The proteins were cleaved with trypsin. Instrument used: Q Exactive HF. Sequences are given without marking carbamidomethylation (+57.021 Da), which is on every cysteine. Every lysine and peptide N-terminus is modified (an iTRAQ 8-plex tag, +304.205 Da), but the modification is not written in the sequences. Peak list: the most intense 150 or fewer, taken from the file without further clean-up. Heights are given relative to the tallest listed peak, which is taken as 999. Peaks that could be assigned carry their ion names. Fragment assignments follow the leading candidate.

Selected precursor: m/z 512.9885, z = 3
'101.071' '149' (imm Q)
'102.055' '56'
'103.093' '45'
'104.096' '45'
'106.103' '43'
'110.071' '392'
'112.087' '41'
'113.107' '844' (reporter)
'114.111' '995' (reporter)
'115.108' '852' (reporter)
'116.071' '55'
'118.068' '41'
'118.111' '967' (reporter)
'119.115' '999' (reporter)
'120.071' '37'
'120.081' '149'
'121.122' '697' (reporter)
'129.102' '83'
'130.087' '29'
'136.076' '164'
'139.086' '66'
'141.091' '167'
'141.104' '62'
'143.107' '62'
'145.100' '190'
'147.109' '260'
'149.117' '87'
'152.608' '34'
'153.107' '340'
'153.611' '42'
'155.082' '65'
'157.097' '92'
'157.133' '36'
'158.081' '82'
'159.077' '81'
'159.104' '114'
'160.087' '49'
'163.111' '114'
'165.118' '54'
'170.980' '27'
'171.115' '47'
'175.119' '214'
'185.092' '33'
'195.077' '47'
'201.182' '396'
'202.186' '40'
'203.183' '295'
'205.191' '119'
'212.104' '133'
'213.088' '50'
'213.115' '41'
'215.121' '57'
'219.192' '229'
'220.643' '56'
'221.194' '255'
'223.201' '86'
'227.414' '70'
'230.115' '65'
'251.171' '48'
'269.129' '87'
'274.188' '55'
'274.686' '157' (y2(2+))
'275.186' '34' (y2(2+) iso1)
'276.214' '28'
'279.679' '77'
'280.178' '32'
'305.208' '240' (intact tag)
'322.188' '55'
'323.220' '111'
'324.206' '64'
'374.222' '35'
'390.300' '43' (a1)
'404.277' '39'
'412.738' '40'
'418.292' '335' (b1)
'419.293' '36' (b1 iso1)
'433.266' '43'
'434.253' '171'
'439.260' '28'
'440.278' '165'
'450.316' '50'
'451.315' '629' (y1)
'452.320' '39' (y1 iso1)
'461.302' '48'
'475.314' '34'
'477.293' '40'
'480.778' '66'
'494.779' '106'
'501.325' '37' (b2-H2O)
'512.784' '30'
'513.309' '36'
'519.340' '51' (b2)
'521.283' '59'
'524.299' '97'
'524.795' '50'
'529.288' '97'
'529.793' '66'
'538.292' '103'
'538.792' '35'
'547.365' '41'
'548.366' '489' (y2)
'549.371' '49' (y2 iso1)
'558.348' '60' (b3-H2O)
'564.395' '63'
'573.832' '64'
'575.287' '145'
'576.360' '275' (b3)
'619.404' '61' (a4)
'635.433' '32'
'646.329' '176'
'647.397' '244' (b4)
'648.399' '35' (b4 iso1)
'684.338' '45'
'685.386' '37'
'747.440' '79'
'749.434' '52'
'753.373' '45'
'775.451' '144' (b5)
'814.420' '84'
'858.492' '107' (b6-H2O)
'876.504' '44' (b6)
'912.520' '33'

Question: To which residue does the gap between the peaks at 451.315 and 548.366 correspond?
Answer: A gap of 97.051 fits proline (P), residue mass 97.053.

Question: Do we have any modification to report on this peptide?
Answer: None.

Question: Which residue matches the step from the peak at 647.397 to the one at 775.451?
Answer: A gap of 128.054 fits glutamine (Q), residue mass 128.059.

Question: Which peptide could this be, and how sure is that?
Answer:
  ITGAQTLPK, very high, 99%

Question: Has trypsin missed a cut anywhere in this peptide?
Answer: Missed sites: 0.

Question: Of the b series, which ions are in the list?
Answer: b1, b2, b3, b4, b5 and b6.

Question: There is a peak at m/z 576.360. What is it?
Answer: mz=576.360; ion=b3; description=the first 3 residues (ITG), charge 1+